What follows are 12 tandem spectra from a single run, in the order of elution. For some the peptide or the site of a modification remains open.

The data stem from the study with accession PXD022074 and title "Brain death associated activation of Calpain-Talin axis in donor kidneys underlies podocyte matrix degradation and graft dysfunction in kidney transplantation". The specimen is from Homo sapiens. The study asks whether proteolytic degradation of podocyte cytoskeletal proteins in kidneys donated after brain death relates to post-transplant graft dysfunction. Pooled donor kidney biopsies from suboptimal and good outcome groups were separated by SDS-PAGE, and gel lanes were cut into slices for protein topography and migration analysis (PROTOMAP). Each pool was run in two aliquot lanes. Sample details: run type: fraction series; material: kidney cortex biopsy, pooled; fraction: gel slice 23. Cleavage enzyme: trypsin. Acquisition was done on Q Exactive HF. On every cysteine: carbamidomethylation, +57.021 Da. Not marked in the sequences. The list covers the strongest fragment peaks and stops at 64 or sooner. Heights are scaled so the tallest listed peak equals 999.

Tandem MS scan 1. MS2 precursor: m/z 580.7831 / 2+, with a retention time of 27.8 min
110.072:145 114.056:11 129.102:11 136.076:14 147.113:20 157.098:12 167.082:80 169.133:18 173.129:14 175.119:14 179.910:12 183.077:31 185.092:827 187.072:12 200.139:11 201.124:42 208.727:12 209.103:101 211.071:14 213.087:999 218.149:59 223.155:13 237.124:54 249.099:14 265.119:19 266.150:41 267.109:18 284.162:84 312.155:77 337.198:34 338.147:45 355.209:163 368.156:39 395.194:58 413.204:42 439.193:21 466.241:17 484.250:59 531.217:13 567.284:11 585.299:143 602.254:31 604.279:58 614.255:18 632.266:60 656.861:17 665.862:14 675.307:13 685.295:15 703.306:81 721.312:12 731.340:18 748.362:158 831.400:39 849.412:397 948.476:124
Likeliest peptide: [Delta:H(2)C(2)]-DAVTYTEHAK - strong, 90%
Calculated mass: 1159.5510 Da | Bonds covered: 8 of 9
Peak identities:
| m/z | ion |
|---|---|
| 110.07 | imm H |
| 114.06 | a1 |
| 129.10 | y1-H2O |
| 136.08 | imm Y |
| 147.11 | y1 |
| 185.09 | a2 |
| 200.14 | y2-H2O |
| 201.12 | y2-NH3 |
| 209.10 | int. HA |
| 213.09 | b2 |
| 218.15 | y2 |
| 237.12 | int. TY-CO |
| 249.10 | int. EH-H2O |
| 265.12 | int. TY |
| 267.11 | int. EH |
| 284.16 | a3 |
| 312.16 | b3 |
| 337.20 | y3-H2O |
| 338.15 | int. EHA |
| 355.21 | y3 |
| 368.16 | int. TEH |
| 395.19 | b4-H2O |
| 413.20 | b4 |
| 439.19 | int. TEHA |
| 466.24 | y4-H2O |
| 484.25 | y4 |
| 531.22 | int. YTEH |
| 567.28 | y5-H2O |
| 585.30 | y5 |
| 731.34 | y6-NH3 |
| 748.36 | y6 |
| 831.40 | y7-H2O |
| 849.41 | y7 |
| 948.48 | y8 |

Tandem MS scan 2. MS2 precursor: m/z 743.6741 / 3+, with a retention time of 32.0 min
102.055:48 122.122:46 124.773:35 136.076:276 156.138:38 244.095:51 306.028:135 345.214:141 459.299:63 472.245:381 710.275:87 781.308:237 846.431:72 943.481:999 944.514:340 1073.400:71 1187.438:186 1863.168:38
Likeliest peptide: [Delta:H(2)C(2)]-SSEHENAYENVPEEEGKVR - very weak, 35%
Peak identities:
| m/z | ion |
|---|---|
| 102.06 | imm E |
| 136.08 | imm Y |
| 459.30 | y4 |
| 472.25 | y8++ |
| 710.28 | b6 |
| 781.31 | b7 |
| 846.43 | y7 |
| 943.48 | y8 |
| 1073.40 | b9 |
| 1187.44 | b10 |

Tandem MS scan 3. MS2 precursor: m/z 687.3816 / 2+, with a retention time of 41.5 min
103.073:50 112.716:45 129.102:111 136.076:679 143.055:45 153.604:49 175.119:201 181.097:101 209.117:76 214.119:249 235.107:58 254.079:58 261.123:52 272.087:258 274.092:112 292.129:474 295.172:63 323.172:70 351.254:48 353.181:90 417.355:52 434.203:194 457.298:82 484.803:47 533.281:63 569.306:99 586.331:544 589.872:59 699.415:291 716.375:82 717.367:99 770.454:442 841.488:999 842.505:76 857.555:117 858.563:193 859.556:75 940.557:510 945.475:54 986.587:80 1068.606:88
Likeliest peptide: AAYQVAALPK[Acetyl]GSR - strong, 90%
Calculated mass: 1372.7463 Da | Bonds covered: 7 of 12
Peak identities:
| m/z | ion |
|---|---|
| 136.08 | imm Y |
| 175.12 | y1 |
| 235.11 | int. AY |
| 292.13 | int. YQ |
| 434.20 | b4 |
| 569.31 | y5-NH3 |
| 586.33 | y5 |
| 699.42 | y6 |
| 770.45 | y7 |
| 841.49 | y8 |
| 940.56 | y9 |
| 1068.61 | y10 |

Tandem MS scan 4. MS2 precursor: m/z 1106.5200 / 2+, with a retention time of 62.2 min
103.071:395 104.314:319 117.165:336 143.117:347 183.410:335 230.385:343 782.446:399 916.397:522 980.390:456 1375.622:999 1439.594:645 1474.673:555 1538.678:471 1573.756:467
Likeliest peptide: VAAQGFVVGAMTVGM[Oxidation]GYSMYR selected as M+1 - very weak, 30% or VAAQGFVVGAMTVGMGYSM[Oxidation]YR selected as M+1 - very weak, 25% or VAAQ[Deamidated]GFVVGAMTVGM[Oxidation]GYSMYR - very weak, 5%
Peak identities under the best match:
| m/z | ion |
|---|---|
| 143.12 | a2 |
| 916.40 | y8-CH4SO |
| 980.39 | y8 |
| 1375.62 | y13-CH4SO |
| 1439.59 | y13 |
| 1474.67 | y14-CH4SO |
| 1538.68 | y14 |
| 1573.76 | y15-CH4SO |

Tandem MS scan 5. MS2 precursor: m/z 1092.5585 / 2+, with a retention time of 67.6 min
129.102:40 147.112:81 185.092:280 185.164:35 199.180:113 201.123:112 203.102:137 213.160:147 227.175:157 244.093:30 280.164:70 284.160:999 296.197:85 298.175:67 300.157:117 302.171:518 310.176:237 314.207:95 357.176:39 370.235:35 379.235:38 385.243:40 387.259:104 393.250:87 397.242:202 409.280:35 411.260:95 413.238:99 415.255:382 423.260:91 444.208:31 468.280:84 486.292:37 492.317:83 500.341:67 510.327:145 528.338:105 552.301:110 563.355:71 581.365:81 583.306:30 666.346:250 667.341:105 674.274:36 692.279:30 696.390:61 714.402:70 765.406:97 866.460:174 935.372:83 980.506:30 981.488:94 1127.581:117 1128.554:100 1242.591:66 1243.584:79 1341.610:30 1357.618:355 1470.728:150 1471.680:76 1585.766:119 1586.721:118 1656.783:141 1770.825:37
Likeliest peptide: TTVLLADINDFN[Deamidated]TVNEIYK - strong, 95%
Calculated mass: 2183.0998 Da | Bonds covered: 16 of 18
Peak identities:
| m/z | ion |
|---|---|
| 129.10 | y1-H2O |
| 147.11 | y1 |
| 185.09 | b2-H2O |
| 185.16 | int. VL-CO |
| 199.18 | int. LL-CO |
| 201.12 | int. TV |
| 203.10 | b2 |
| 213.16 | int. VL |
| 227.18 | int. LL |
| 244.09 | int. NE |
| 284.16 | b3-H2O |
| 296.20 | int. TVL-H2O |
| 300.16 | int. LAD |
| 302.17 | b3 |
| 310.18 | y2 |
| 314.21 | int. TVL |
| 357.18 | int. NEI |
| 387.26 | a4 |
| 397.24 | b4-H2O |
| 413.24 | int. LLAD |
| 415.26 | b4 |
| 423.26 | y3 |
| 444.21 | int. TVNE |
| 500.34 | a5 |
| 510.33 | b5-H2O |
| 528.34 | b5 |
| 552.30 | y4 |
| 581.37 | b6-H2O |
| 666.35 | y5 |
| 696.39 | b7-H2O |
| 714.40 | b7 |
| 765.41 | y6 |
| 866.46 | y7 |
| 981.49 | y8 |
| 1128.55 | y9 |
| 1243.58 | y10 |
| 1357.62 | y11 |
| 1656.78 | y14 |

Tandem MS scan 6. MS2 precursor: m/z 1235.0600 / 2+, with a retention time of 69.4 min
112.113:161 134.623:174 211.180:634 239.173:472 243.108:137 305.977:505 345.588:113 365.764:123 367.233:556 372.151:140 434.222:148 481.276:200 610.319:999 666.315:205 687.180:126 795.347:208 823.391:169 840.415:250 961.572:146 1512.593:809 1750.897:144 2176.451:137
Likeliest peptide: [Delta:H(2)C(2)]-VIQNEFTVGEECELETMTGEK - weak, 40%
Peak identities:
| m/z | ion |
|---|---|
| 211.18 | a2 |
| 239.17 | b2 |
| 243.11 | int. QN |
| 367.23 | b3 |
| 372.15 | int. QNE |
| 434.22 | y4 |
| 481.28 | b4 |
| 610.32 | b5 |
| 666.32 | y6 |
| 795.35 | y7 |
| 840.42 | b7-H2O |
| 1512.59 | y13 |

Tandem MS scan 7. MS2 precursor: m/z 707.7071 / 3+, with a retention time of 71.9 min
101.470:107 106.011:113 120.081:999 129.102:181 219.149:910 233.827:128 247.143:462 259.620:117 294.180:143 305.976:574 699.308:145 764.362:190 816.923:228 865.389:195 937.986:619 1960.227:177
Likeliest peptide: VFLENVIRDAVTYTEH[Oxidation]AK - very weak, 35%
Peak identities:
| m/z | ion |
|---|---|
| 120.08 | imm F |
| 129.10 | y1-H2O |
| 219.15 | a2 |
| 247.14 | b2 |
| 764.36 | y6 |
| 816.92 | y14++ |
| 865.39 | y7 |
| 937.99 | y16++ |

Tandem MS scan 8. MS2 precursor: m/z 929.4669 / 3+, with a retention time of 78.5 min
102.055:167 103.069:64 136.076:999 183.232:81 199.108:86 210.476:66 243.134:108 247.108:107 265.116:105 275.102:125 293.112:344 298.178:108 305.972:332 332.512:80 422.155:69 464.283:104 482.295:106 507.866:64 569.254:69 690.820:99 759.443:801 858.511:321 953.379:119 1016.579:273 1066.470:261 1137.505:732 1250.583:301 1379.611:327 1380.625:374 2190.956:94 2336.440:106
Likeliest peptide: unknown

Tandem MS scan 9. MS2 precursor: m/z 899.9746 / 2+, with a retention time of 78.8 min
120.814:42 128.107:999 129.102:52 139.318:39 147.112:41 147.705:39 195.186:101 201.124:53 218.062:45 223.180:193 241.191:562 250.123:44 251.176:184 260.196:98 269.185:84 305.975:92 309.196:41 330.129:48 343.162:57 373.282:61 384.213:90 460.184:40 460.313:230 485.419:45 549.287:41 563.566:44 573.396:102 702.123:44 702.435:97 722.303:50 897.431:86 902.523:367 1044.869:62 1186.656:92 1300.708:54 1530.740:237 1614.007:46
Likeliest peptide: [Acetyl]-LLDDNGNIAEELSILK - moderate, 80%
Peak identities:
| m/z | ion |
|---|---|
| 128.11 | a1 |
| 129.10 | y1-H2O |
| 147.11 | y1 |
| 201.12 | int. LS |
| 241.19 | a2 |
| 251.18 | b2-H2O |
| 260.20 | y2 |
| 269.19 | b2 |
| 330.13 | int. AEE |
| 373.28 | y3 |
| 384.21 | b3 |
| 460.31 | y4 |
| 573.40 | y5 |
| 702.44 | y6 |
| 897.43 | b8 |
| 902.52 | y8 |
| 1186.66 | y11 |
| 1300.71 | y12 |
| 1530.74 | y14 |

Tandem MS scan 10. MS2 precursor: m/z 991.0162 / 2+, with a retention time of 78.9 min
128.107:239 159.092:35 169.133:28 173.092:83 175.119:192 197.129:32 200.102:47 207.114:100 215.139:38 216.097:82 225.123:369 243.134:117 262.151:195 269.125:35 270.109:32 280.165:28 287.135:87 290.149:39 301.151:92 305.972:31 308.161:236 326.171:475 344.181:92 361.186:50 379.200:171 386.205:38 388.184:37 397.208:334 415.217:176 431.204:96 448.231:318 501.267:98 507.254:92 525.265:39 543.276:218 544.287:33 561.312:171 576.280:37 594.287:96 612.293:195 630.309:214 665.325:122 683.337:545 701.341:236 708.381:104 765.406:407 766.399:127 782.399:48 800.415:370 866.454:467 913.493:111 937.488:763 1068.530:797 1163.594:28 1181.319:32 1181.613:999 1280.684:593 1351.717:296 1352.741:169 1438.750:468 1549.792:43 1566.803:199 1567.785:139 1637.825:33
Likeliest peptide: [Acetyl]-LSTAQSAVLMATGFIWSR - strong, 85%
Calculated mass: 1980.0139 Da | Bonds covered: 16 of 17
Peak identities:
| m/z | ion |
|---|---|
| 128.11 | a1 |
| 159.09 | imm W |
| 173.09 | int. TA |
| 175.12 | y1 |
| 200.10 | int. AQ |
| 215.14 | a2 |
| 216.10 | int. QS |
| 225.12 | b2-H2O |
| 243.13 | b2 |
| 262.15 | y2 |
| 269.13 | int. AQS-H2O |
| 287.14 | int. AQS |
| 301.15 | int. TAQ |
| 326.17 | b3-H2O |
| 344.18 | b3 |
| 386.21 | int. QSAV |
| 388.18 | int. STAQ |
| 397.21 | b4-H2O |
| 415.22 | b4 |
| 431.20 | y3-NH3 |
| 448.23 | y3 |
| 525.27 | b5-H2O |
| 543.28 | b5 |
| 544.29 | y4-NH3 |
| 561.31 | y4 |
| 612.29 | b6-H2O |
| 630.31 | b6 |
| 683.34 | b7-H2O |
| 701.34 | b7 |
| 708.38 | y5 |
| 765.41 | y6 |
| 782.40 | b8-H2O |
| 800.42 | b8 |
| 866.45 | y7 |
| 913.49 | b9 |
| 937.49 | y8 |
| 1068.53 | y9 |
| 1163.59 | y10-H2O |
| 1181.61 | y10 |
| 1280.68 | y11 |
| 1351.72 | y12 |
| 1438.75 | y13 |
| 1549.79 | y14-NH3 |
| 1566.80 | y14 |

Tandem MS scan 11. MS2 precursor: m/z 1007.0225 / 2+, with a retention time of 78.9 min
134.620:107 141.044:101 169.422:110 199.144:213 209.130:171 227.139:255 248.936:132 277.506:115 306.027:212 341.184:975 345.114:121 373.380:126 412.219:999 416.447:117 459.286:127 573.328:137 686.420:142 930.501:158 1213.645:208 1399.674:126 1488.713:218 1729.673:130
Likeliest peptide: [Acetyl]-ALNALCDGLIDELNQALK - weak, 40%
Peak identities:
| m/z | ion |
|---|---|
| 199.14 | a2 |
| 209.13 | b2-H2O |
| 227.14 | b2 |
| 341.18 | b3 |
| 412.22 | b4 |
| 459.29 | y4 |
| 573.33 | y5 |
| 686.42 | y6 |
| 930.50 | y8 |
| 1488.71 | y13 |

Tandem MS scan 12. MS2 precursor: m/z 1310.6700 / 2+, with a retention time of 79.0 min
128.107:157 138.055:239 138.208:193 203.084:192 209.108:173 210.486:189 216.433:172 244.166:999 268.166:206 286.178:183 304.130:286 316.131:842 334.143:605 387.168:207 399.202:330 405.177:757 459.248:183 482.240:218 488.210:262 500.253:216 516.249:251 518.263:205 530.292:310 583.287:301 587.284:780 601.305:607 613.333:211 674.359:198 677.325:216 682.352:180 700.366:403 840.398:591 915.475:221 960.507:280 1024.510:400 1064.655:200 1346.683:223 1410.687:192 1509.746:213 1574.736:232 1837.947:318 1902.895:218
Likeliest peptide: TTMALTVGGTIYCLIALYM[Oxidation]ASQPK selected as M+1 - strong, 90%
Calculated mass: 2618.3158 Da | Bonds covered: 10 of 23
Peak identities:
| m/z | ion |
|---|---|
| 203.08 | int. MA |
| 244.17 | y2 |
| 268.17 | int. ALT-H2O |
| 286.18 | int. ALT |
| 304.13 | int. TMA |
| 316.13 | b3-H2O |
| 334.14 | b3 |
| 387.17 | b4-H2O |
| 405.18 | b4 |
| 459.25 | y4 |
| 500.25 | b5-H2O |
| 518.26 | b5 |
| 530.29 | y5 |
| 601.31 | b6-H2O |
| 613.33 | y6-CH4SO |
| 677.33 | y6 |
| 700.37 | b7-H2O |
| 840.40 | y7 |
| 960.51 | y9-CH4SO |
| 1024.51 | y9 |
| 1410.69 | y12 |
| 1837.95 | y17-CH4SO |